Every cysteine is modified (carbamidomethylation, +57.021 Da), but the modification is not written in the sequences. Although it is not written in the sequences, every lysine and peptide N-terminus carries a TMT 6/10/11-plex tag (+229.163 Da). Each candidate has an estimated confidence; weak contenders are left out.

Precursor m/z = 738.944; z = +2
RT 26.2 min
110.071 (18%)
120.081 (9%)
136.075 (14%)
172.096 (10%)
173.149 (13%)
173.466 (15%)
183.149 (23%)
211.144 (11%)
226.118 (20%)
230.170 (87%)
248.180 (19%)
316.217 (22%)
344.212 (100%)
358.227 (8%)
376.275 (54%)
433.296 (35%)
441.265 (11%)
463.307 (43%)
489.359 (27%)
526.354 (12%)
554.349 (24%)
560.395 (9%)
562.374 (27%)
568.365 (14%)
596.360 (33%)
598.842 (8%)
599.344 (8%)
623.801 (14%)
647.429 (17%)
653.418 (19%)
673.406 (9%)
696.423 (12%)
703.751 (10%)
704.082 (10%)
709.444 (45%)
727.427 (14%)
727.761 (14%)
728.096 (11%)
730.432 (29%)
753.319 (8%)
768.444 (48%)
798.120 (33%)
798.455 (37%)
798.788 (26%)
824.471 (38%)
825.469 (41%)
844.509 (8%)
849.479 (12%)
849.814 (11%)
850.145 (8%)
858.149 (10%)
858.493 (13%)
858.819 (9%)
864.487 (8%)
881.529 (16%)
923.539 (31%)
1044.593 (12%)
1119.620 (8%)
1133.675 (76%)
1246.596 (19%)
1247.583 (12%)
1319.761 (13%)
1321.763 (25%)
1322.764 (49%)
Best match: NPIVDLYGK 99%
Modified residues: only the fixed ones | Monoisotopic mass: 1475.8754 Da | Intensity explained: 51% | Cleavages seen: 8 of 8 | Protein: NAD-specific glutamate dehydrogenase (CTHT_0027020, G0S6V6) | Protein positions: 684-692
Annotation:
110.071 (18%) = ?
120.081 (9%) = ?
136.075 (14%) = Imm-Y
172.096 (10%) = ?
173.149 (13%) = ?
173.466 (15%) = ?
183.149 (23%) = internal PI-CO
211.144 (11%) = internal PI
226.118 (20%) = ?
230.170 (87%) = intact tag
248.180 (19%) = ?
316.217 (22%) = a1
344.212 (100%) = b1
358.227 (8%) = ?
376.275 (54%) = y1
433.296 (35%) = y2
441.265 (11%) = b2
463.307 (43%) = ?
489.359 (27%) = ?
526.354 (12%) = a3
554.349 (24%) = b3
560.395 (9%) = ?
562.374 (27%) = ?
568.365 (14%) = ?
596.360 (33%) = y3
598.842 (8%) = ?
599.344 (8%) = ?
623.801 (14%) = ?
647.429 (17%) = ?
653.418 (19%) = b4
673.406 (9%) = ?
696.423 (12%) = ?
703.751 (10%) = ?
704.082 (10%) = ?
709.444 (45%) = y4
727.427 (14%) = ?
727.761 (14%) = ?
728.096 (11%) = ?
730.432 (29%) = parent-NH3²⁺
753.319 (8%) = ?
768.444 (48%) = b5
798.120 (33%) = ?
798.455 (37%) = ?
798.788 (26%) = ?
824.471 (38%) = y5
825.469 (41%) = ?
844.509 (8%) = ?
849.479 (12%) = ?
849.814 (11%) = ?
850.145 (8%) = ?
858.149 (10%) = ?
858.493 (13%) = ?
858.819 (9%) = ?
864.487 (8%) = ?
881.529 (16%) = b6
923.539 (31%) = y6
1044.593 (12%) = b7
1119.620 (8%) = ?
1133.675 (76%) = y8
1246.596 (19%) = ?
1247.583 (12%) = ?
1319.761 (13%) = ?
1321.763 (25%) = ?
1322.764 (49%) = ?

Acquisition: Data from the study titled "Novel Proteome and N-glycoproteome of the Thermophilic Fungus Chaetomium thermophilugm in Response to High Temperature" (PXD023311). Species sampled: Thermochaetoides thermophila. Sample conditions: strain: CGMCC 3.17990; material: mycelium; medium: CCM medium; time: 3 days growth; temperature: 30, 50 and 55 °C mixed in one TMT set; fraction: 8. Proteins were subjected to digestion with trypsin. Peptides were fragmented with HCD and the spectra were recorded on Q Exactive Plus.